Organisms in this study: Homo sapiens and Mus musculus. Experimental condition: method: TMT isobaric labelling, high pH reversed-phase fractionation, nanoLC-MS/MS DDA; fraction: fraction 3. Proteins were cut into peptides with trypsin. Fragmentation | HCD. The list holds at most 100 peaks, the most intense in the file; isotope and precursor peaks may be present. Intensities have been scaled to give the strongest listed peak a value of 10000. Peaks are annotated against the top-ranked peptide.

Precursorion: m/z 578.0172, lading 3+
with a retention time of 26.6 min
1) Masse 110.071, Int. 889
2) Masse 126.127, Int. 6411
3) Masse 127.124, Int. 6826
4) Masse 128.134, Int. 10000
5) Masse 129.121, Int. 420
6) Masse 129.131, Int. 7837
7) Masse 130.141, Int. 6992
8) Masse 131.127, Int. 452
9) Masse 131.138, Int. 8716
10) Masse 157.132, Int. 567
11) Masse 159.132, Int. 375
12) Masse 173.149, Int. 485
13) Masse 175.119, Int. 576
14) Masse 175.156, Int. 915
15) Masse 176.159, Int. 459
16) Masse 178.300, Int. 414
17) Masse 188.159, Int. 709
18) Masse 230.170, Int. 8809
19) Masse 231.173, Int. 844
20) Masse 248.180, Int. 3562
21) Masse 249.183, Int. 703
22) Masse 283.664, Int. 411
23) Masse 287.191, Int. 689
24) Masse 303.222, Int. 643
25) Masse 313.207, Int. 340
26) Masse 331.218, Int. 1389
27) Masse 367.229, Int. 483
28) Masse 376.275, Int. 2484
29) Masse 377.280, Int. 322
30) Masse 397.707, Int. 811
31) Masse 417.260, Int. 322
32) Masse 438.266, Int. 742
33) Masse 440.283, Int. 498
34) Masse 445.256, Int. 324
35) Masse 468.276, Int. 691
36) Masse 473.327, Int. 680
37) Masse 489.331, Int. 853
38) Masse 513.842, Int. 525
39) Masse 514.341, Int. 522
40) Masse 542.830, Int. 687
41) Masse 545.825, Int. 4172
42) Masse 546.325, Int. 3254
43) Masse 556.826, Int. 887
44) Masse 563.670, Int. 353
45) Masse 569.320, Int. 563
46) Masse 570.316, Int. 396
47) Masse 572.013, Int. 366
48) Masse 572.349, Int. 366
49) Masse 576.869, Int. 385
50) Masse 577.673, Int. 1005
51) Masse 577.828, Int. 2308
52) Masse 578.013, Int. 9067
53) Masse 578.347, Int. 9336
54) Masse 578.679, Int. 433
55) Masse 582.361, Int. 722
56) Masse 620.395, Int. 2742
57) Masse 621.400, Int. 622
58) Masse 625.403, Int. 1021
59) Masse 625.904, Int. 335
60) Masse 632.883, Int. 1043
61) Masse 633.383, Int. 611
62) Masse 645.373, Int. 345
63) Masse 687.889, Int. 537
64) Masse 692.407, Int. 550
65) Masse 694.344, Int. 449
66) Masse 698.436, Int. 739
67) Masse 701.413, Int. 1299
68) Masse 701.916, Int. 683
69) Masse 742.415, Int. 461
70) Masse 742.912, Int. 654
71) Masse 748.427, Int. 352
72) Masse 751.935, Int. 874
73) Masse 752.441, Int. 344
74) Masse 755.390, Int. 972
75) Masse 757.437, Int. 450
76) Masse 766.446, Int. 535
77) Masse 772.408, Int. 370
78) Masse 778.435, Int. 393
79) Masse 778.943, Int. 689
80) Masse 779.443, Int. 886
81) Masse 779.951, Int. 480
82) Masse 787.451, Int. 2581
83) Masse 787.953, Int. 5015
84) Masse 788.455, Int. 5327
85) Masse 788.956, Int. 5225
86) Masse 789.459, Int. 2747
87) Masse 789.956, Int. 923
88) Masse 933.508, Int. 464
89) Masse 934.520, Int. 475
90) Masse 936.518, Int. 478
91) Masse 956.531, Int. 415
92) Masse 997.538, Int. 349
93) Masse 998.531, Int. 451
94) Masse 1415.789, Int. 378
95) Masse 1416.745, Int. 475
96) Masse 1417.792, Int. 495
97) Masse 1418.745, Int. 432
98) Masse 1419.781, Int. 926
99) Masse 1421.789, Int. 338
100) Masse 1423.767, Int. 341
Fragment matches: 376.275 is y1 +K(+229.16), 620.395 is y3 +PF, 489.331 is y4(2+) +K(+229.16), 582.361 is y6(2+) +GE, 632.883 is y7(2+) +T, 701.413 is y8(2+) +H, 331.218 is b1 +(+229.16)-T, 468.276 is b2 +H, 569.320 is b3 +T, 755.390 is b5 +GE, 556.826 is b6(2+) +K(+229.16), 692.407 is y8-H2O(2+), 303.222 is a1, 440.283 is a2, 572.013 is precursor-H2O(3+), 578.013 is precursor(3+), 645.373 is internal TGEK(+229.16), 110.071 is Imm-H, 230.170 is tag ion, 126.127 is reporter ion, 127.124 is reporter ion, 128.134 is reporter ion, 129.131 is reporter ion, 130.141 is reporter ion, 131.138 is reporter ion, 231.173 is tag ion 13C, 377.280 is y1 13C, 572.349 is precursor-H2O(3+) 13C, 578.347 is precursor(3+) 13C, 578.679 is precursor(3+) 13C2, 621.400 is y3 13C, 633.383 is y7(2+) 13C, 701.916 is y8(2+) 13C
Peptide: (+229.16)-THTGEK(+229.16)PFK(+229.16)
Reliability: 0.99
Close rivals: n/a
Formula: C71[13C]12H133N16[15N]3O20 | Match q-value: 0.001 | Neutral mass: 1731.030 Da